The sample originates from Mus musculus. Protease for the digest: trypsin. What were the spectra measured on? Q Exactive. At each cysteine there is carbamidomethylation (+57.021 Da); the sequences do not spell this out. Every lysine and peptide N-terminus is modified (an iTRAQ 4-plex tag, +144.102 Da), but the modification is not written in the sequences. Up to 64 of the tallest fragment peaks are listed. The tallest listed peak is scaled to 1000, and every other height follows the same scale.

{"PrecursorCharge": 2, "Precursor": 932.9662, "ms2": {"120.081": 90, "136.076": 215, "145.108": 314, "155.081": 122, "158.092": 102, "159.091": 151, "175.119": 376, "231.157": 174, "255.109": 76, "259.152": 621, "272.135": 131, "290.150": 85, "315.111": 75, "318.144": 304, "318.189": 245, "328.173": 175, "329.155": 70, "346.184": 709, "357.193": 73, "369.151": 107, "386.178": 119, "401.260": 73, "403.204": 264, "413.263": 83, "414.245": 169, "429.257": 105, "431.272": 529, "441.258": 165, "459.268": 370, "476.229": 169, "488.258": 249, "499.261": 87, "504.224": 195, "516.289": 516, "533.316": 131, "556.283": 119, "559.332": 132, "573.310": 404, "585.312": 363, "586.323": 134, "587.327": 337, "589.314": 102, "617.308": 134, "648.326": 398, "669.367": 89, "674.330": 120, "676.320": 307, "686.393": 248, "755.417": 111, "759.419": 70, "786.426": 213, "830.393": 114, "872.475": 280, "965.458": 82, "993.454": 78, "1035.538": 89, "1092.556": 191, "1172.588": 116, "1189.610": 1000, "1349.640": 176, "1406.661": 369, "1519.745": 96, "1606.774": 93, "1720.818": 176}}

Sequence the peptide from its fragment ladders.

The neutral mass of the precursor (m/z 932.9662, 2+) is 1863.918 Da.

In the y series, reading runs from the C-terminus and begins at water plus a proton (19.018):
y1 175.119: +156.101 = R
y? 403.204: +228.085 = a mass that would fit M + P, or N + N
y? 573.310: +170.106 = a mass that would fit A + V, or G + L/I
y? 686.393: +113.083 = L/I
y? 872.475: +186.082 = W
y? 1035.538: +163.063 = Y
y? 1092.556: +57.018 = G
y? 1189.610: +97.054 = P
y? 1406.661: +217.051 = a mass that would fit C(+57.02) + G
y? 1606.774: +200.113 = a mass that would fit L/I + S, or T + V
Subtract the last y ion from the whole peptide (MH+): 258.15 = N with the terminal +144.10

b fragments, read from the N-terminus, starting with one proton (1.007):
b1 259.152: +258.145 = N with the terminal +144.10
b2 346.184: +87.032 = S
b3 459.268: +113.084 = L/I
b4 516.289: +57.021 = G
b5 676.320: +160.031 = C(+57.02)
b7 830.393: +154.073 = a mass that would fit G + P
b8 993.454: +163.061 = Y
b? 1349.640: +356.186 = an unresolved gap
b? 1519.745: +170.105 = a mass that would fit A + V, or G + L/I
Mass difference, last b ion to MH+ minus H2O: 327.17 = an unresolved gap

Between the cleavages of b 1349.640 and y 573.310, by the precursor mass: 57.02 = G
Between the cleavages of b 1349.640 and y 403.204, by the precursor mass: 113.09 = L/I
Between the cleavages of b 1519.745 and y 403.204, by the precursor mass: 57.02 = G
Between the cleavages of b 1519.745 and y 175.119, by the precursor mass: 171.07 = a mass that would fit G + N

That gives NSLGCPGYWLGLG[gap 171.07]R; these steps do not settle the rest. L stands for leucine or isoleucine, which have the same mass.

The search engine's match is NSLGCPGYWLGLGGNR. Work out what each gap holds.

171.07 = GN (calculated 171.064)
The peptide's calculated mass is 1863.917 Da.

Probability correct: 0.99
Peak assignments: Y immonium at 136.076 | tag ion at 145.108 | int(PG) at 155.081 | y1-NH3 at 158.092 | W immonium at 159.091 | y1 at 175.119 | a1 at 231.157 | b1 at 259.152 | y2-NH3 at 272.135 | int(GCP) at 315.111 | int(PGY) at 318.144 | a2 at 318.189 | b2-H2O at 328.173 | b2-NH3 at 329.155 | b2 at 346.184 | int(WLG) at 357.193 | y4-NH3 at 386.178 | y4 at 403.204 | a3 at 431.272 | b3-H2O at 441.258 | b3 at 459.268 | b4-NH3 at 499.261 | int(PGYW) at 504.224 | b4 at 516.289 | y6-NH3 at 556.283 | y6 at 573.310 | int(PGYWL) at 617.308 | a5 at 648.326 | y7-NH3 at 669.367 | int(PGYWLG) at 674.330 | b5 at 676.320 | y7 at 686.393 | b7 at 830.393 | y8 at 872.475 | a8 at 965.458 | b8 at 993.454 | y9 at 1035.538 | y10 at 1092.556 | y11-NH3 at 1172.588 | y11 at 1189.610 | b11 at 1349.640 | y13 at 1406.661 | b13 at 1519.745 | y15 at 1606.774